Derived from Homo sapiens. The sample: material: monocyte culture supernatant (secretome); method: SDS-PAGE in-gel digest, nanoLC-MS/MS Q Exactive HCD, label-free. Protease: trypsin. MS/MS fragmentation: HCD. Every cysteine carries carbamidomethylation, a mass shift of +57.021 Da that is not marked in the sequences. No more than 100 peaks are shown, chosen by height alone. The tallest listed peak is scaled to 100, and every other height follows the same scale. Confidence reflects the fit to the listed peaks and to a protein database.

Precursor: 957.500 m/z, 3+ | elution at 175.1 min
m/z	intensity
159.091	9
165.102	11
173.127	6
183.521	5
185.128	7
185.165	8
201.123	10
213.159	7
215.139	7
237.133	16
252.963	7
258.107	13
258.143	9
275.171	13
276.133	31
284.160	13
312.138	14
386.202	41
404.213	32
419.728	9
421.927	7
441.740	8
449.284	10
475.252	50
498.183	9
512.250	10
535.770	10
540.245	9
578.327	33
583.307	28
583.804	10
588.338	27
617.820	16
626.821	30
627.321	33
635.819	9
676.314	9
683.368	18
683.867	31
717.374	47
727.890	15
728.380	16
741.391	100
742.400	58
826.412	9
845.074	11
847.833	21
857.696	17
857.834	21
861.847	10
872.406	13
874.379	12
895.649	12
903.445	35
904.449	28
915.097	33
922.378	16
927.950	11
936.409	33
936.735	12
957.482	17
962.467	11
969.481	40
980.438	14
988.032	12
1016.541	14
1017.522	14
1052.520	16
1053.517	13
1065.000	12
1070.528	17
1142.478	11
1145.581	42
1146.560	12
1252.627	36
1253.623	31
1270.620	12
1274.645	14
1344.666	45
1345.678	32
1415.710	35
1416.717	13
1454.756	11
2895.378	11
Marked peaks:
ion	m/z
y(2) +QK	275.171
y(3) +E	404.213
y(4) +A	475.252
y(5) +L	588.338
y(6) +E	717.374
y(7) +W	903.445
y(8) +L	1016.541
y(9) +E	1145.581
y(11) +AQ	1344.666
y(12) +A	1415.710
y(20)++	1146.560
b(2) +HV	237.133
b(4) +LV	449.284
b(5) +E	578.327
b(6) +Y	741.391
b(7)++ +P	419.728
b(8) +M	969.481
b(9) +T	1070.528
b(9)++	535.770
b(11) +LS	1270.620
b(11)++	635.819
b(13) +LA	1454.756
b(13)++	727.890
y(2)-NH3	258.143
y(3)-H2O	386.202
b(9)-H2O	1052.520
b(10)-H2O++	583.307
b(11)-H2O	1252.627
b(11)-H2O++	626.821
b(12)-H2O++	683.368
int(LS-CO)	173.127
int(LA)	185.128
int(VL-CO)	185.165
int(LS)	201.123
int(VL)	213.159
int(TL)	215.139
int(QE)	258.107
imm(W)	159.091
b(10)-H2O++ iso1	583.804
b(11)-H2O++ iso1	627.321
b(12)-H2O++ iso1	683.867
b(6) iso1	742.400
y(7) iso1	904.449
b(9)-H2O iso1	1053.517
b(11)-H2O iso1	1253.623
y(11) iso1	1345.678
y(12) iso1	1416.717
Top candidate: HVLVEYPMTLSLAAAQELWELAEQK at M+1
Confidence in the match: high
Cleavages seen: 18 of 24; Protein's organism: Homo sapiens; Measured neutral mass: 2869.478 Da (M+1 peak); Residues the ladder does not order: H1-V2, L3-V4, L10-S11, L12-A13, A15-Q16, Q24-K25